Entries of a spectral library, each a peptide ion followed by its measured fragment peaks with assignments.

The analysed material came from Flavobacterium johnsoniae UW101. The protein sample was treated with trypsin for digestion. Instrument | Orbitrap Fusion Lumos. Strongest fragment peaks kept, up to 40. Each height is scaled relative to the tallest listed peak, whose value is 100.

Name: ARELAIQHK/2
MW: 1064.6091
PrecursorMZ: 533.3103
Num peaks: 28
102.821 6
104.578 7
110.071 62 imm(H)
129.102 37 y1-H2O
130.344 8
155.816 10
169.140 11
239.489 12
249.062 10
266.160 27 y2-H2O
266.986 11
267.131 12
284.171 15 y2
296.556 14
303.143 11
320.344 12
376.693 17
469.263 22
502.237 22
524.800 22 prec-NH3++
541.310 21 b5
566.546 14
577.344 14
626.393 13 a6
654.392 30 b6
782.450 100 b7
838.481 16 y7
937.516 18
Assignment confidence: 0.98

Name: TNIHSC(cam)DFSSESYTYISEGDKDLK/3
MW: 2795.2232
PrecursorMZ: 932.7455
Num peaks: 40
199.071 10 b2-NH3
216.097 24 b2
217.081 12 int SE
223.107 11
237.123 17 int YT-CO
249.159 9
260.196 31 y2
265.118 13 int YT
286.103 14
334.139 13
375.223 11 y3
466.240 18 b4
503.318 24 y4
553.272 10 b5
614.240 9
632.251 26
675.366 28 y6
745.335 30
804.408 16 y7
828.328 26 b7
873.429 9 y8-H2O
891.440 100 y8
908.398 10
975.396 28 b8
1004.523 55 y9
1009.445 10
1044.417 17 b9-H2O
1062.429 23 b9
1113.438 10
1131.449 16 b10-H2O
1167.585 47 y10
1260.499 15 b11-H2O
1268.633 40 y11
1278.502 19 b11
1347.523 28 b12-H2O
1365.534 19 b12
1431.696 9 y12
1518.725 10 y13
1611.632 9 b14-H2O
1612.637 10 b14-H2O isotope
Assignment confidence: 0.99

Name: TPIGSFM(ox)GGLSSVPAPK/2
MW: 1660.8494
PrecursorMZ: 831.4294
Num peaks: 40
147.112 7 y1
171.112 22 a2
183.149 11 int PI-CO
199.107 23 b2
211.143 5 int PI
226.154 15 y2-H2O
244.165 100 y2
268.164 7 int PIG
294.180 7 b3-H2O
312.191 9 b3
315.202 9 y3
337.185 4
355.197 5 int PIGS
369.212 9 b4
412.254 81 y4
456.243 4 b5
511.323 8 y5
575.317 4
585.302 7 b6-H2O
598.356 4 y6
685.385 11 y7
780.906 8 y16++
787.395 4
799.930 6
835.418 4
855.489 4 y9
864.388 5 b9
912.510 24 y10
995.547 17 y11-CH4SO
1059.543 8 y11
1115.512 5
1133.520 5 b12-H2O
1142.608 7 y12-CH4SO
1168.597 4
1206.608 7 y12
1229.639 7
1286.664 19 y14-CH4SO
1350.661 19 y14
1399.753 5 y15-CH4SO
1463.750 4 y15
Assignment confidence: 0.99

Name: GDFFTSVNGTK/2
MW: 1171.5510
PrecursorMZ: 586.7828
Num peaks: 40
120.080 100 imm(F)
127.050 4
129.102 9 y1-H2O
136.075 3
147.113 7 y1
171.113 5
173.055 5 b2
201.123 5
215.139 3
221.129 3 int FT-CO
227.139 4
235.108 3
248.160 3 y2
249.123 3 int FT
267.149 14 int FF-CO
274.119 5
275.103 3
292.129 4 a3
295.144 4 int FF
305.182 11 y3
320.124 18 b3
384.698 3
402.199 6 y4-NH3
418.220 3 y8-H2O++
419.225 13 y4
421.187 5
491.753 3 y9-H2O++
518.294 11 y5
605.325 29 y6
688.364 9 y7-H2O
689.352 4 y7-NH3
706.373 85 y7
716.357 4
768.389 8
813.411 3
835.431 11 y8-H2O
853.441 45 y8
916.526 3
1000.515 3 y9
1001.513 3 y9 isotope
Assignment confidence: 0.99